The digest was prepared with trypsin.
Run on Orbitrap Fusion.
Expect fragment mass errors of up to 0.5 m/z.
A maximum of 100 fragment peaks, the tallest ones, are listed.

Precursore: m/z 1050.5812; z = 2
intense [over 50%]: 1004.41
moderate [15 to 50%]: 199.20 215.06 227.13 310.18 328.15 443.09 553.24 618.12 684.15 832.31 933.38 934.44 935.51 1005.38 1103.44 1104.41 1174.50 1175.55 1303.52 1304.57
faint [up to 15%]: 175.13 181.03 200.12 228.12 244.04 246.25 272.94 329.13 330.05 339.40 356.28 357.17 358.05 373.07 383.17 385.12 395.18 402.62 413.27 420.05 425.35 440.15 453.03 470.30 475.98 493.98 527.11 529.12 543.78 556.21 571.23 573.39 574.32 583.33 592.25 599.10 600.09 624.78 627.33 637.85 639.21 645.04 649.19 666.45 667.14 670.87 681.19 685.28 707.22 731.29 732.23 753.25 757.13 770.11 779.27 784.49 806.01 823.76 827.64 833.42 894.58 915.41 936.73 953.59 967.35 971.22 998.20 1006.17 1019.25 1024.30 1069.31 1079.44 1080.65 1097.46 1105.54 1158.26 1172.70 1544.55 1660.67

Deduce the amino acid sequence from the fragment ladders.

Precursor m/z 1050.5812, charge 2+, neutral mass 2099.148 Da.

Here is the y series, read from the C-terminus and starting from water plus a proton (19.018):
y1 175.13: +156.11 = R
y 618.12: +442.99 = unidentified residues
y 731.29: +113.17 = L/I
y 832.31: +101.02 = T
y 933.38: +101.07 = T
y 1004.41: +71.03 = A
y 1103.44: +99.03 = V
y 1174.50: +71.06 = A
y 1303.52: +129.02 = E
y 1544.55: +241.03 = a gap (could be K/Q + L/I, in either order)
Beyond the last y ion, up to the whole peptide (MH+): 555.61 = unidentified residues

b ions: N-terminus first, starting mass one proton (1.007):
b2 227.13: +226.12 = a gap (could be E + P, or L/I + L/I, in either order)
b3 328.15: +101.02 = T
b5 556.21: +228.06 = a gap (could be D + L/I, or E + V, or M + P, or N + N, in either order)
b6 684.15: +127.94 = K/Q

Across the two ladders, b 684.15 to the complement of y 1303.52: 113.49 = L/I

So far the sequence reads [gap 226.12]T[gap 228.06](K/Q)LEAVATTL[gap 442.99]R, with masses in place of the unread parts. Each L may be isoleucine.

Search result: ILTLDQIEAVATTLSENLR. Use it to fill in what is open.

Gap 226.12 -> IL (226.168)
Gap 228.06 -> LD (228.111)
Gap 442.99 -> SENL (443.202)
The whole peptide comes to 2099.147 Da, against 2099.148 measured.

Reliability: high, 99%
Matched peaks:
- y1, 175.13
- a2, 199.20
- b2, 227.13
- b3-H2O, 310.18
- b3, 328.15
- y3-NH3, 385.12
- a4, 413.27
- b5, 556.21
- y5, 618.12
- b6, 684.15
- b6 isotope, 685.28
- y6, 731.29
- b7-H2O, 779.27
- y7, 832.31
- y7 isotope, 833.42
- y8-H2O, 915.41
- y8, 933.38
- y8 isotope, 934.44
- y9, 1004.41
- y9 isotope, 1005.38
- b10-NH3, 1079.44
- y10, 1103.44
- y10 isotope, 1104.41
- y11, 1174.50
- y11 isotope, 1175.55
- y12, 1303.52
- y12 isotope, 1304.57
- y14, 1544.55